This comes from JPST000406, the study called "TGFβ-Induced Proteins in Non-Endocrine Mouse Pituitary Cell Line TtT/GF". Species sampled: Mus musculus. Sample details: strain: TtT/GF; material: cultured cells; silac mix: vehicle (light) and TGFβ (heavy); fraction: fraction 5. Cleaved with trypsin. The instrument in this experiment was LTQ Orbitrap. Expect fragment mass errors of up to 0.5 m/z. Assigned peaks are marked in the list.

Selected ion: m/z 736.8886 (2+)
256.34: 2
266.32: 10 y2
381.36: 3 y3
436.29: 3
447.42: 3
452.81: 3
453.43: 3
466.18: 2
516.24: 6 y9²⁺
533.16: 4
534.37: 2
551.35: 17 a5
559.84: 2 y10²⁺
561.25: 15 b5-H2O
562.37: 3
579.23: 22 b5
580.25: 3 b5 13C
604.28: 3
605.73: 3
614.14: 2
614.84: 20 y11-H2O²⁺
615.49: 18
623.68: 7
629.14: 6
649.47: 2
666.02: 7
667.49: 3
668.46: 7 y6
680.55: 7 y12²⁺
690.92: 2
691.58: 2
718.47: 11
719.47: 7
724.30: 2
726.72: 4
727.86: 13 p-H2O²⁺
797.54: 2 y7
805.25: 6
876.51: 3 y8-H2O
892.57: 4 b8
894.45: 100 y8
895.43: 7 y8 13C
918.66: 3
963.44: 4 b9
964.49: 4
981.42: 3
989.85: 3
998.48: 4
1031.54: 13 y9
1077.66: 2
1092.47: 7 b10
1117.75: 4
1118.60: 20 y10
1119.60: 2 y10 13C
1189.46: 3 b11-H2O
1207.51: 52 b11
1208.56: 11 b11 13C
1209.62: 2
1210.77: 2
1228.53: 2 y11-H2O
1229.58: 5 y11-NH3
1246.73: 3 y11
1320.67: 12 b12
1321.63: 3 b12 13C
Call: LIQSHPESAEDLK[Label:13C(6)]
Est. probability: 99%
Molecular formula: C57[13C]6H103N17O23; Explained intensity: 74%; Measured neutral mass: 1471.763 Da